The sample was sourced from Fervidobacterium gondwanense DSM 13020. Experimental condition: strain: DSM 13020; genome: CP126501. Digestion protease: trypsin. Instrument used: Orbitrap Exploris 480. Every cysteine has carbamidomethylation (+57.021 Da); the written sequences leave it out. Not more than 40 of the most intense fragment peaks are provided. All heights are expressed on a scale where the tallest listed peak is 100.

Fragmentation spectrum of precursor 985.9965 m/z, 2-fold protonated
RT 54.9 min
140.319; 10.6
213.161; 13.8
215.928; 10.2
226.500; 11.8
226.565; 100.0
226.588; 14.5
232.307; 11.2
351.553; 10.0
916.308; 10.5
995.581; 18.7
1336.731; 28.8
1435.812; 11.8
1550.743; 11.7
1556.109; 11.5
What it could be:
1) VLLVRPETSPEDVGGM(ox)NAA: 60%
Measured neutral mass: 1969.978 Da
Interpreted peaks: [(213.16, "b(2)"), (995.58, "b(9)"), (1336.73, "b(12)")]